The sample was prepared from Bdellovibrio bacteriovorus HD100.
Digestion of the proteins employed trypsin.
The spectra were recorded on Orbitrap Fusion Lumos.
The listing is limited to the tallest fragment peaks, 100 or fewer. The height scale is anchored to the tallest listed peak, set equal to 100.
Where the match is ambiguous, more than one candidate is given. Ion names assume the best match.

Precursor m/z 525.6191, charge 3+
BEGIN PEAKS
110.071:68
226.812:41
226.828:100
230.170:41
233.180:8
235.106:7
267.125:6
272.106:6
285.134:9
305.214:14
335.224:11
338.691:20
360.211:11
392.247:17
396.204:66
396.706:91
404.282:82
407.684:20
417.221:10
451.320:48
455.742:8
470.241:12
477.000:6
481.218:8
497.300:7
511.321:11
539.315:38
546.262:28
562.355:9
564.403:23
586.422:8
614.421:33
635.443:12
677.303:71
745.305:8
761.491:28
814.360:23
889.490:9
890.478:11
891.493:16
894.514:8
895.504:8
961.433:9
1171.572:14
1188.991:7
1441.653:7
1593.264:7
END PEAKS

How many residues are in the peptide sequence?
Residue count: 11.

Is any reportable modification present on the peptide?
Yes, list a TMTpro tag on the N-terminus.

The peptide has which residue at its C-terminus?
Arginine, symbol R.

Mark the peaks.
417.221 y4, 546.262 y5 +E, 677.303 y6 +M, 814.360 y7 +H, 407.684 y7++, 961.433 y8 +F, 481.218 y8++, 1171.572 y10 +PI, 404.282 b1 +[TMTpro]-V, 614.421 b3 +PI, 761.491 b4 +F, 586.422 a3, 110.071 immonium H, 305.214 intact tag

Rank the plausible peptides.
- [TMTpro]-VPIFHMEAGNR, confident

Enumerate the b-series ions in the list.
b1, b3 and b4.